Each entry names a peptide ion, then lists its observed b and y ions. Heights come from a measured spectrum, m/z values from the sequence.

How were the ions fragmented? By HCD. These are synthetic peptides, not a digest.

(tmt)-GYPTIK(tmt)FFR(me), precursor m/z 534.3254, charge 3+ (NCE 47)
m/z=189.135 | RelativeIntensity=1.00 | ion=y1
m/z=287.192 | RelativeIntensity=0.83 | ion=b1
m/z=336.203 | RelativeIntensity=0.12 | ion=y2
m/z=420.768 | RelativeIntensity=0.04 | ion=y4++
m/z=450.255 | RelativeIntensity=0.99 | ion=b2
m/z=483.271 | RelativeIntensity=0.11 | ion=y3
m/z=559.852 | RelativeIntensity=0.25 | ion=b6++
m/z=576.361 | RelativeIntensity=0.27 | ion=y7++
m/z=633.387 | RelativeIntensity=0.03 | ion=b7++
m/z=648.355 | RelativeIntensity=0.39 | ion=b4
m/z=761.440 | RelativeIntensity=0.14 | ion=b5
m/z=840.529 | RelativeIntensity=0.05 | ion=y4
m/z=1151.714 | RelativeIntensity=0.08 | ion=y7

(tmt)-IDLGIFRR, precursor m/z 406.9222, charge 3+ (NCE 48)
m/z=166.114 | RelativeIntensity=0.01 | ion=y2++
m/z=175.119 | RelativeIntensity=0.82 | ion=y1
m/z=239.648 | RelativeIntensity=0.02 | ion=y3++
m/z=296.190 | RelativeIntensity=0.03 | ion=y4++
m/z=324.701 | RelativeIntensity=0.05 | ion=y5++
m/z=331.220 | RelativeIntensity=0.01 | ion=y2
m/z=343.254 | RelativeIntensity=0.32 | ion=b1
m/z=381.243 | RelativeIntensity=0.11 | ion=y6++
m/z=438.756 | RelativeIntensity=0.01 | ion=y7++
m/z=458.281 | RelativeIntensity=1.00 | ion=b2
m/z=478.288 | RelativeIntensity=0.02 | ion=y3
m/z=571.365 | RelativeIntensity=0.09 | ion=b3
m/z=628.387 | RelativeIntensity=0.10 | ion=b4
m/z=648.394 | RelativeIntensity=0.02 | ion=y5

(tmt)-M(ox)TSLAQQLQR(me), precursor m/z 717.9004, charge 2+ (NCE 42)
m/z=189.135 | RelativeIntensity=0.57 | ion=y1
m/z=317.193 | RelativeIntensity=0.06 | ion=y2
m/z=377.206 | RelativeIntensity=0.06 | ion=b1
m/z=430.277 | RelativeIntensity=0.04 | ion=y3
m/z=478.253 | RelativeIntensity=0.01 | ion=b2
m/z=558.336 | RelativeIntensity=0.04 | ion=y4
m/z=565.285 | RelativeIntensity=0.04 | ion=b3
m/z=678.369 | RelativeIntensity=0.08 | ion=b4
m/z=686.394 | RelativeIntensity=1.00 | ion=y5
m/z=749.406 | RelativeIntensity=0.06 | ion=b5
m/z=757.432 | RelativeIntensity=0.08 | ion=y6
m/z=870.516 | RelativeIntensity=0.07 | ion=y7
m/z=877.465 | RelativeIntensity=0.03 | ion=b6
m/z=957.548 | RelativeIntensity=0.36 | ion=y8
m/z=1005.524 | RelativeIntensity=0.01 | ion=b7
m/z=1058.595 | RelativeIntensity=0.13 | ion=y9

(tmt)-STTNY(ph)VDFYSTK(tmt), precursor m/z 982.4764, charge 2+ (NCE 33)
m/z=317.202 | RelativeIntensity=0.49 | ion=b1
m/z=376.276 | RelativeIntensity=0.68 | ion=y1
m/z=418.250 | RelativeIntensity=0.45 | ion=b2
m/z=477.323 | RelativeIntensity=0.41 | ion=y2
m/z=519.298 | RelativeIntensity=0.26 | ion=b3
m/z=564.355 | RelativeIntensity=0.74 | ion=y3
m/z=633.341 | RelativeIntensity=0.24 | ion=b4
m/z=727.419 | RelativeIntensity=0.38 | ion=y4
m/z=874.487 | RelativeIntensity=1.00 | ion=y5
m/z=876.370 | RelativeIntensity=0.30 | ion=b5
m/z=975.439 | RelativeIntensity=0.22 | ion=b6
m/z=989.514 | RelativeIntensity=0.44 | ion=y6
m/z=1088.583 | RelativeIntensity=0.20 | ion=y7
m/z=1090.466 | RelativeIntensity=0.67 | ion=b7
m/z=1237.534 | RelativeIntensity=0.19 | ion=b8
m/z=1331.612 | RelativeIntensity=0.06 | ion=y8
m/z=1400.597 | RelativeIntensity=0.17 | ion=b9
m/z=1445.655 | RelativeIntensity=0.09 | ion=y9
m/z=1487.629 | RelativeIntensity=0.03 | ion=b10
m/z=1546.703 | RelativeIntensity=0.12 | ion=y10
m/z=1588.677 | RelativeIntensity=0.02 | ion=b11
m/z=1647.750 | RelativeIntensity=0.09 | ion=y11

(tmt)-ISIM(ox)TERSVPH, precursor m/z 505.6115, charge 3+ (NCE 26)
m/z=156.077 | RelativeIntensity=0.27 | ion=y1
m/z=253.130 | RelativeIntensity=0.32 | ion=y2
m/z=298.169 | RelativeIntensity=0.03 | ion=y5++
m/z=343.254 | RelativeIntensity=0.02 | ion=b1
m/z=430.286 | RelativeIntensity=0.06 | ion=b2
m/z=538.802 | RelativeIntensity=0.03 | ion=b7++
m/z=543.370 | RelativeIntensity=0.13 | ion=b3
m/z=582.318 | RelativeIntensity=0.19 | ion=b8++
m/z=631.852 | RelativeIntensity=1.00 | ion=b9++
m/z=680.379 | RelativeIntensity=0.08 | ion=b10++
m/z=690.406 | RelativeIntensity=0.11 | ion=b4
m/z=825.421 | RelativeIntensity=0.03 | ion=y7